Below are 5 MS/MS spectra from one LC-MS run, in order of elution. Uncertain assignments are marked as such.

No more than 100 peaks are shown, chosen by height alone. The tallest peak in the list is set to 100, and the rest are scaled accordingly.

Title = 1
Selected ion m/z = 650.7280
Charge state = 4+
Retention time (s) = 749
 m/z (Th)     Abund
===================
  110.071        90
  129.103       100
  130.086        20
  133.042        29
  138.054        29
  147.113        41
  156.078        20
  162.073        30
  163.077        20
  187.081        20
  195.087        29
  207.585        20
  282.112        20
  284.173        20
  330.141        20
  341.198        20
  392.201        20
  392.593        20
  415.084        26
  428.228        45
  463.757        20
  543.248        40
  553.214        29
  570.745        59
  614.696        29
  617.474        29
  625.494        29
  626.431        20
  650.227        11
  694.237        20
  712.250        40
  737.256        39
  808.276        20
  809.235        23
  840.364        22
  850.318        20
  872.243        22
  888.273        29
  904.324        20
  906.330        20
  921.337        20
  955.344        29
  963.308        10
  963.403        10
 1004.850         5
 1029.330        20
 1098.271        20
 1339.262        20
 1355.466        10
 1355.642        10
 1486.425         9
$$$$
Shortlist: unknown

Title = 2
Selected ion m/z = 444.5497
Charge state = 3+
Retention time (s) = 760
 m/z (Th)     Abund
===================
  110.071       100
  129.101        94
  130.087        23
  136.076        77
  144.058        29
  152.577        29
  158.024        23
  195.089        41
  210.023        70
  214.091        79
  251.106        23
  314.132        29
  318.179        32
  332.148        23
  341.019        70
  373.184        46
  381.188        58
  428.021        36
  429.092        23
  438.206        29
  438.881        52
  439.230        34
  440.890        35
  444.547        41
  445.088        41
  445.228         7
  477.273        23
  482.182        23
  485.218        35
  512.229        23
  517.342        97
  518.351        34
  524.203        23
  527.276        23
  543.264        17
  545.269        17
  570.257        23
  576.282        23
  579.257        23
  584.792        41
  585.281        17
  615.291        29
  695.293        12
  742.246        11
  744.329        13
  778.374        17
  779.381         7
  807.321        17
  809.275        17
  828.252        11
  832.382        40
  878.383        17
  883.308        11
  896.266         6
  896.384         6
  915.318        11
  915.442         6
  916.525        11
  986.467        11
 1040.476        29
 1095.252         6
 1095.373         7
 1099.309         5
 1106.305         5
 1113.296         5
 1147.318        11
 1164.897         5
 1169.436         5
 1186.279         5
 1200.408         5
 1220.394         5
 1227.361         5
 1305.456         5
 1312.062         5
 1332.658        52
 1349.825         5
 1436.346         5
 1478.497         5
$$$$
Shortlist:
- YKAHDEQNQAK (prob. 95%)
What each peak is:
110.071  imm. H
129.101  y1-H2O
130.087  y1-NH3
136.076  imm. Y
438.881  precursor-NH3+++
444.547  precursor+++
485.218  y8++
512.229  y9-NH3++
576.282  y10-NH3++
584.792  y10++
615.291  b5
744.329  b6
832.382  y7
1040.476  y9

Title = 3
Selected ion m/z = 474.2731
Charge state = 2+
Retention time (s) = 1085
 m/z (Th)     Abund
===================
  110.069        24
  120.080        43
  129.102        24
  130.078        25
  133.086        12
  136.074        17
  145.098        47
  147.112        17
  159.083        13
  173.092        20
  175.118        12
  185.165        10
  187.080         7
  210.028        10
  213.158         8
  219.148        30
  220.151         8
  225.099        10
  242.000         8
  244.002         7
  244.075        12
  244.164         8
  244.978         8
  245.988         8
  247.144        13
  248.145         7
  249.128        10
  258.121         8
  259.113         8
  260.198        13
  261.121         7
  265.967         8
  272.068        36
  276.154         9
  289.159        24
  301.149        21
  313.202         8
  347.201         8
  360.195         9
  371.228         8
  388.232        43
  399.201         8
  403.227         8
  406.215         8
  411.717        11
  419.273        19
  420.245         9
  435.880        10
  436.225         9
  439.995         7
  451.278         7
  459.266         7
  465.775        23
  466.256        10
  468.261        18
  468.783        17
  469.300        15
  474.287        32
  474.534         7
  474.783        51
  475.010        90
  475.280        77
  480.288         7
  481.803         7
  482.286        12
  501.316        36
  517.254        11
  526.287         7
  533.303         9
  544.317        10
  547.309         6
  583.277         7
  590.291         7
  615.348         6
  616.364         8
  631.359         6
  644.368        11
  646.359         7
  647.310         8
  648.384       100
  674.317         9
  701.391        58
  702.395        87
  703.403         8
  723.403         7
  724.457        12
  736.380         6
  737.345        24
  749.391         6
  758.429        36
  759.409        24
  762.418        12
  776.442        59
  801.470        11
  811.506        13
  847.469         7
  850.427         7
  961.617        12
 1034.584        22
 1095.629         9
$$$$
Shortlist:
- FVGPSIATR (prob. 55%)
What each peak is:
120.080  imm. F
175.118  y1
219.148  a2
220.151  a2 M+1
247.144  b2
347.201  y3
547.309  y5
644.368  y6
701.391  y7

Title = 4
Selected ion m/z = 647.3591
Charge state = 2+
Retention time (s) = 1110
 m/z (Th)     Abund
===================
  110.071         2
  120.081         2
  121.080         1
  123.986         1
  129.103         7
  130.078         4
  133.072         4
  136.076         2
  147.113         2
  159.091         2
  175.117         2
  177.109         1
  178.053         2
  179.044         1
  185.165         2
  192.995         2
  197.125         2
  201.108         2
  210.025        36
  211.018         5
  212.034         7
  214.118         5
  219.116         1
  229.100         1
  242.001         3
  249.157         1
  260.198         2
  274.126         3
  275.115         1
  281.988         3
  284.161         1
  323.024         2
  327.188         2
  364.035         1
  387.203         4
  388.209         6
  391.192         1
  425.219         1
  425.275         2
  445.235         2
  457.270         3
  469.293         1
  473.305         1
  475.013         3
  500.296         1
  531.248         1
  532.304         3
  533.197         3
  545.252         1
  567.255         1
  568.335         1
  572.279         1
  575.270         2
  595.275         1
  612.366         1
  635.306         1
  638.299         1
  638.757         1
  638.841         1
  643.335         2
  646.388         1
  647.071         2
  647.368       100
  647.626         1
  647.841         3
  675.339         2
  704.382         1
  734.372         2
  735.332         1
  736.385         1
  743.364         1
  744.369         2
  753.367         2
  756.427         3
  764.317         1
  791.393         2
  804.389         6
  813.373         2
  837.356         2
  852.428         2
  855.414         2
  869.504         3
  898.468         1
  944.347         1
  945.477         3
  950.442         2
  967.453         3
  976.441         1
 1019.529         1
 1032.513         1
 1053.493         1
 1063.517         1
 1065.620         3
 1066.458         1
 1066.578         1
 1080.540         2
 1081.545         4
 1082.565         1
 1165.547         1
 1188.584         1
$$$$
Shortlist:
- NNPVLIGEPGVGK (prob. 50%)
What each peak is:
129.103  y1-H2O
147.113  y1
425.219  b4
457.270  y5
638.841  precursor-NH3++
643.335  y7
756.427  y8
869.504  y9
1065.620  y11

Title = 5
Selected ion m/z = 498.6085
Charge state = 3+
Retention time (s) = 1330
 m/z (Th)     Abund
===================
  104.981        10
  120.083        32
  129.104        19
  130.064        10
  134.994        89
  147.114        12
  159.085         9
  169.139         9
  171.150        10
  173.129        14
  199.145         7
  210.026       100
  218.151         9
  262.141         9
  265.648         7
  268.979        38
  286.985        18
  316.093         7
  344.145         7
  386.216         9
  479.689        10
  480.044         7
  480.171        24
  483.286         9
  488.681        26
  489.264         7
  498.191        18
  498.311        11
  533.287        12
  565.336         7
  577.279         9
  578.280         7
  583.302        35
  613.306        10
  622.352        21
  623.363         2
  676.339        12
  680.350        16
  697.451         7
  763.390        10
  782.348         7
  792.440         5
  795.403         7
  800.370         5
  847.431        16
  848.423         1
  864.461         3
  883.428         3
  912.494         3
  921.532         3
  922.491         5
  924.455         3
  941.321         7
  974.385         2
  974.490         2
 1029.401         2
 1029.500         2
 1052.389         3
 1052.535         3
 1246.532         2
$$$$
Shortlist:
- VVVQGFGNAGSFLAK (prob. 95%)
What each peak is:
120.083  imm. F
129.104  y1-H2O
147.114  y1
171.150  a2
199.145  b2
218.151  y2
483.286  b5
565.336  y5
622.352  y6
847.431  y9-NH3
864.461  y9

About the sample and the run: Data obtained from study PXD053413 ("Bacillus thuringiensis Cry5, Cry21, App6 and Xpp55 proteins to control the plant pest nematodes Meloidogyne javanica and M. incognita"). Species of origin: Bacillus thuringiensis. The study tested the toxicity of Bacillus thuringiensis crystal proteins (Cry5, Cry21, App6, Xpp55) against the root-knot nematodes Meloidogyne javanica and M. incognita, in vitro and in planta with wild Bt strains. A single proteomic run was acquired, probably to identify the crystal proteins of a Bt strain. Protease for the digest: trypsin. For these measurements the instrument was TripleTOF 6600.